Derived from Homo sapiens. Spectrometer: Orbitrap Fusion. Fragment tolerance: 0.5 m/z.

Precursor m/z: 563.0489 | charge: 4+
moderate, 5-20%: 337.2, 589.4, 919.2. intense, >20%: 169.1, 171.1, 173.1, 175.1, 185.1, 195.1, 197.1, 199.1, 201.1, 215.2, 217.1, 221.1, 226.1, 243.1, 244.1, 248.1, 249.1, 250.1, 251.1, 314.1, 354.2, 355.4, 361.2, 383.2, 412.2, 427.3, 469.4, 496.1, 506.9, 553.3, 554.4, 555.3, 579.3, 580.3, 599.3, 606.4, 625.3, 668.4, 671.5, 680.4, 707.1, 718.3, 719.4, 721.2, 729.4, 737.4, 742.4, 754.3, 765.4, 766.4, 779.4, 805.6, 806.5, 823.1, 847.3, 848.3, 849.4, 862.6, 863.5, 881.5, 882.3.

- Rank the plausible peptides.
  VAELILHGQEEEK[Label:13C(6)15N(2)]PAQDQAK[Label:13C(6)15N(2)], firm

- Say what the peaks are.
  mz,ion
226.1,y2
354.2,y3
469.4,y4
668.4,y6
765.4,y7
737.4,y13 2+
862.6,y15 2+
919.2,y16 2+
171.1,b2
337.2,y3-NH3
579.3,y5-H2O
580.3,y10 2+ or y5-NH3
766.4,y7 iso1

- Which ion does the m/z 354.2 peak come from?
  m/z 354.2: y3, the last 3 residues (QAK), charge 1+.

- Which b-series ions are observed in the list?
  b2.